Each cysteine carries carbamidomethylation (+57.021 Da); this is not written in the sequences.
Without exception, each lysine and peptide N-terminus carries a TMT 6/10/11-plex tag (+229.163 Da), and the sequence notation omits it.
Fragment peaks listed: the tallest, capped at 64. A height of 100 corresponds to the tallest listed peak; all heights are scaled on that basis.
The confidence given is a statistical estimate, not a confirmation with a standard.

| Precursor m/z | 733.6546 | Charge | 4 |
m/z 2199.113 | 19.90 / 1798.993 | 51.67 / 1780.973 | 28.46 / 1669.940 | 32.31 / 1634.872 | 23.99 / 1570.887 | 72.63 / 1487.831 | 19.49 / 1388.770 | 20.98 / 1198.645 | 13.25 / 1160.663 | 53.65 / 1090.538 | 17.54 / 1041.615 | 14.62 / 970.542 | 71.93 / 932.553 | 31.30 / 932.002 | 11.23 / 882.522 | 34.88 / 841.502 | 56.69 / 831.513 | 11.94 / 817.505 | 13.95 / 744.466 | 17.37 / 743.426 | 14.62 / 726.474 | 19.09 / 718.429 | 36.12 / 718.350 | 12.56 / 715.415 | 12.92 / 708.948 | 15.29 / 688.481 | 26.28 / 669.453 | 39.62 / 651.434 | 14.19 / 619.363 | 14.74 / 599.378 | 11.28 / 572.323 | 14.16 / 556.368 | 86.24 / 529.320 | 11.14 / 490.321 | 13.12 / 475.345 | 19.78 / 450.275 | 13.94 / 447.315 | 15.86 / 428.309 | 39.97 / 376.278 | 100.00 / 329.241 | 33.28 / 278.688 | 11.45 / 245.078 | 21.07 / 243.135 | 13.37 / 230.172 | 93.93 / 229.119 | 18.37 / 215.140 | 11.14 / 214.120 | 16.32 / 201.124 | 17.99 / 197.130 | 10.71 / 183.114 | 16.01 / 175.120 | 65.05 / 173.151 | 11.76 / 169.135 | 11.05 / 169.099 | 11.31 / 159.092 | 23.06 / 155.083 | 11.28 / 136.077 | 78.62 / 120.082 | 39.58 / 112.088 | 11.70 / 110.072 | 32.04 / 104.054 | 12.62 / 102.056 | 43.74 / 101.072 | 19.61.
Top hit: VVQLGDEVEVM(ox)VLDIDEDKRR (99%)
Modified residues: oxidation on M11
Intensity explained: 53%
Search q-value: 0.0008
Residues whose order the peaks leave open: E9-V10, L13-D14, I15-D16, E17-D18, K19-R20
Labelled peaks: 101.072 imm Q; 102.056 imm E; 104.054 imm M; 112.088 imm R-NH3; 175.120 y1; 230.172 cleaved tag; 329.241 b1; 428.309 b2; 556.368 b3; 572.323 y7-NH3^2+; 669.453 b4; 688.481 y3; 726.474 b5; 841.502 b6; 932.002 y13^2+; 932.553 y5; 970.542 b7; 1160.663 y7; 1388.770 y9; 1487.831 y10; 1570.887 y11-CH4SO; 1634.872 y11; 1669.940 y12-CH4SO; 1798.993 y13-CH4SO

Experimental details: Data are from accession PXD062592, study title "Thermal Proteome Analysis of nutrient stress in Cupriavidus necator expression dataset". Sampled organism(s): Cupriavidus necator H16. Sample conditions: strain: H16; material: cells. Enzyme: trypsin. The measurements were made on Q Exactive. Multiply charged fragments may be listed at their singly charged m/z, since the data were charge-deconvoluted.